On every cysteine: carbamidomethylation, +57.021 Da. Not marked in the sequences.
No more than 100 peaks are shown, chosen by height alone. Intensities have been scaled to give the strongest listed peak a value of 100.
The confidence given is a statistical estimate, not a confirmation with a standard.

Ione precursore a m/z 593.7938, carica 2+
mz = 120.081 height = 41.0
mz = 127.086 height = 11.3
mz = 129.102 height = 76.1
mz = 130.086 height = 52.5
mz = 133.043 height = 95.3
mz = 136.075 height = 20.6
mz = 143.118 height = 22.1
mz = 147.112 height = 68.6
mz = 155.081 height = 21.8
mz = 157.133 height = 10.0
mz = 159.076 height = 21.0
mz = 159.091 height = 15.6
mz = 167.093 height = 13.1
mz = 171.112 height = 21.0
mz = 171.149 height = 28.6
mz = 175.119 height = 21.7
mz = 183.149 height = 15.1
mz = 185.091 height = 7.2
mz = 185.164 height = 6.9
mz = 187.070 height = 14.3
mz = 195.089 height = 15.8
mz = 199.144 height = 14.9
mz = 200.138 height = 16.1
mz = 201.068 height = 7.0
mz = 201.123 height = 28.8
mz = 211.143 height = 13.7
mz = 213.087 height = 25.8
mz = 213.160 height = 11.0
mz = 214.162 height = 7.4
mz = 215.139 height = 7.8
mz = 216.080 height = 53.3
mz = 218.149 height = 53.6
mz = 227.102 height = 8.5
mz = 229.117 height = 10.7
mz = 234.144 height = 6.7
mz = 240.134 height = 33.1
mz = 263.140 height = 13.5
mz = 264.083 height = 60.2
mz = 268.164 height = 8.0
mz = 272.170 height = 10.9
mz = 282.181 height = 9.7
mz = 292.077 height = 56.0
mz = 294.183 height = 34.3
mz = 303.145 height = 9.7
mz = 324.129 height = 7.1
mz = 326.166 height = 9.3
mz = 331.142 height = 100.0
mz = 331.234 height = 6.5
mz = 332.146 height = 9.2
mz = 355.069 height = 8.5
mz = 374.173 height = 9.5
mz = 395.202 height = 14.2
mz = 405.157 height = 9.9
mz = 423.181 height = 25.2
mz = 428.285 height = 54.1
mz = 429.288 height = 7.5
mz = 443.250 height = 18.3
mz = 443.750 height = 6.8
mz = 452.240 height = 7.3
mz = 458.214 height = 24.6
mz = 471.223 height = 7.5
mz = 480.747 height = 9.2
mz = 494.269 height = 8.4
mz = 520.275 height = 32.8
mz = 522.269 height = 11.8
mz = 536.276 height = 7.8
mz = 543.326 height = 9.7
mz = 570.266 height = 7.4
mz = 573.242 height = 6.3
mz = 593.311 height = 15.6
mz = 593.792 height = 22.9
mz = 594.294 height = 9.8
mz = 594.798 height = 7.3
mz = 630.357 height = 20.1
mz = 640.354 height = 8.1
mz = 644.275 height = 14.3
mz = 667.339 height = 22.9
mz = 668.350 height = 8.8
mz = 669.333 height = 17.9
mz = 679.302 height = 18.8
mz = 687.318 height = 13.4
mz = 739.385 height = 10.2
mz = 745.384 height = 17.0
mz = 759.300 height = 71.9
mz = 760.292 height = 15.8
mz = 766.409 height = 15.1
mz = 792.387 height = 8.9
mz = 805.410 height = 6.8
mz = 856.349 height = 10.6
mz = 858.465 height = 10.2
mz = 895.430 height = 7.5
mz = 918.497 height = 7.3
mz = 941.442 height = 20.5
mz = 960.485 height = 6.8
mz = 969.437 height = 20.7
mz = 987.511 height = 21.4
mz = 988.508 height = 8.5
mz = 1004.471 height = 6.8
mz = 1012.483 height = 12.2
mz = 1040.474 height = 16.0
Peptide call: DADWRDPLAK
Confidence: confident
Alternatives: none
PTMs: none
Chemical formula: C52H79N15O17
Theoretical neutral mass: 1185.5778 Da
Explained intensity: 35%
Source protein: Pre-mRNA-splicing factor CWC22 homolog (Cwc22, Q8C5N3)
Observed mass: 1185.573 Da
Order taken from the database: W4-R5
Assignments: y1 147.112; y2 218.149; y3 331.234; y4 428.285; y7(2+) 443.250; y9(2+) 536.276; b2 187.070; b5 644.275; b6 759.300; b7 856.349; b8 969.437; b9 1040.474; y1-H2O 129.102; y1-NH3 130.086; y2-H2O 200.138; y2-NH3 201.123; a2 159.076; a8 941.442; a9 1012.483; p(2+) 593.792; int(PLA) 282.181; int(DWR) 458.214; int(DWRD) 573.242; imm W 159.091; y4 isotope 429.288; y7(2+) isotope 443.750; p(2+) isotope 594.294; p(2+) 2nd isotope 594.798

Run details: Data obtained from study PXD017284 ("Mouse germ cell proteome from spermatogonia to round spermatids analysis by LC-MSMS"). This one is from Mus musculus. Sample conditions: material: male germ cells; time: round spermatids; fraction: fraction 1. Protein cleavage by trypsin. Fragmentation by HCD; spectra measured on Q Exactive HF.